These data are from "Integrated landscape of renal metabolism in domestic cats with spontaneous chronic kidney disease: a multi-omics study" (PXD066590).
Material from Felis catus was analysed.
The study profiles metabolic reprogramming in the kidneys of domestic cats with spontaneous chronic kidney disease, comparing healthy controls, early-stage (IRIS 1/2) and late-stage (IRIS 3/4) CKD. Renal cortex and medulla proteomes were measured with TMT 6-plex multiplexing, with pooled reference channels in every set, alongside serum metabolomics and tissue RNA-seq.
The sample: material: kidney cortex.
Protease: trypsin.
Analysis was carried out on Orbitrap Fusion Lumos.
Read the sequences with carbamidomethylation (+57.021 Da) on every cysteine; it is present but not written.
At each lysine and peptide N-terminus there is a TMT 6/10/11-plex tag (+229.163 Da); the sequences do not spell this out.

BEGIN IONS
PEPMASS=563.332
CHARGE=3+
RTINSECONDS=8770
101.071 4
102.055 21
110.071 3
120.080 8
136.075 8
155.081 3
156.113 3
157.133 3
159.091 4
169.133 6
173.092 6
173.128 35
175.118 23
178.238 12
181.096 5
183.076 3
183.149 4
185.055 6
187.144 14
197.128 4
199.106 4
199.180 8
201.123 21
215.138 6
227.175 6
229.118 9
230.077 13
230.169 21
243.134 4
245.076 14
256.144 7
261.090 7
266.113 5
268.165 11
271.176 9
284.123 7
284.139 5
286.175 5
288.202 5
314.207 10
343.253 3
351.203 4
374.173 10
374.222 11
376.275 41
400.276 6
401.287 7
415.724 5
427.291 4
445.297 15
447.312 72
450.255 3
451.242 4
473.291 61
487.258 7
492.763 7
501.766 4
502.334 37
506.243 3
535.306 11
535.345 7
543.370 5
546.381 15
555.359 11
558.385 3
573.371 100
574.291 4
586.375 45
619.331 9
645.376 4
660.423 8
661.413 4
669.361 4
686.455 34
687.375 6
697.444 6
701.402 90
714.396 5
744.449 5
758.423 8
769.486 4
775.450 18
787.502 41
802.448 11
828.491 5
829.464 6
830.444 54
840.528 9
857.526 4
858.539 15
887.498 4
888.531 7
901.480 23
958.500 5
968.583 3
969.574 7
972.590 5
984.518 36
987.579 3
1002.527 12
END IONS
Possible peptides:
  SGVLDEATIATILR (confidence 0.99)
Mods: only the fixed ones
Molecular formula: C71[13C]4H131N18[15N]O24
Intensity explained: 62%
Bond coverage: 12 of 13
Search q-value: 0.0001
Organism: Felis catus
Labelled peaks: y1 at 175.118, y2 at 288.202, y3 at 401.287, y4 at 502.334, y5 at 573.371, y6 at 686.455, y7 at 787.502, y8 at 858.539, y9 at 987.579, b2 at 374.222, b3 at 473.291, b4 at 586.375, b5 at 701.402, b6 at 830.444, b7 at 901.480, b8 at 1002.527, y2-NH3 at 271.176, y5-H2O at 555.359, y7-H2O at 769.486, y8-H2O at 840.528, y9-H2O at 969.574, b8-H2O at 984.518, a3 at 445.297, a6 at 802.448, internal AT-H2O at 155.081, internal AT at 173.092, internal TI-CO at 187.144, internal TI-H2O at 197.128, internal IL-CO at 199.180, internal LD-CO at 201.123, internal TI at 215.138, internal IL at 227.175, internal LD at 229.118, internal DE at 245.076, internal ATI-H2O at 268.165, internal ATI at 286.175, immonium E at 102.055, intact tag at 230.169